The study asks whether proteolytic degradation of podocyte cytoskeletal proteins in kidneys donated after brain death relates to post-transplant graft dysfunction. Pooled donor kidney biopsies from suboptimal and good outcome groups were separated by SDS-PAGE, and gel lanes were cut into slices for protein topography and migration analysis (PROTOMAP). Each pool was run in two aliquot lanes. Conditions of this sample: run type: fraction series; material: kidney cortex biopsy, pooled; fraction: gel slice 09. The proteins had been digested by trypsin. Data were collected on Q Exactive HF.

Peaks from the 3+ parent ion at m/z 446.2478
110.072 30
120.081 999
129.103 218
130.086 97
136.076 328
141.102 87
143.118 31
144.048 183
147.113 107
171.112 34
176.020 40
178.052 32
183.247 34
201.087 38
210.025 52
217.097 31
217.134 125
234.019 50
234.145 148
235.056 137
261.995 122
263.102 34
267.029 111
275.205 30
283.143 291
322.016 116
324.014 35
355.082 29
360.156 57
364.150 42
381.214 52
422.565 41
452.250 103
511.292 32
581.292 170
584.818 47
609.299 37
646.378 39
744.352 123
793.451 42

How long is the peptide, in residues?
Peptide length = 11 residues.

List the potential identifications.
APFDLFENKKK
Confidence in the match: 99%

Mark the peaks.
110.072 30 none
120.081 999 immonium F
129.103 218 y1-H2O
130.086 97 y1-NH3
136.076 328 none
141.102 87 a2
143.118 31 none
144.048 183 none
147.113 107 y1
171.112 34 none
176.020 40 none
178.052 32 none
183.247 34 none
201.087 38 none
210.025 52 none
217.097 31 none
217.134 125 none
234.019 50 none
234.145 148 none
235.056 137 none
261.995 122 none
263.102 34 none
267.029 111 none
275.205 30 y2
283.143 291 none
322.016 116 none
324.014 35 none
355.082 29 none
360.156 57 none
364.150 42 none
381.214 52 none
422.565 41 y10(3+)
452.250 103 none
511.292 32 y8(2+)
581.292 170 none
584.818 47 y9(2+)
609.299 37 none
646.378 39 y5
744.352 123 none
793.451 42 y6
Probably mixed in: FYEAFSK (2+), giving y2 234.145, y3 381.214, y4 452.250, y5 581.292, y6 744.352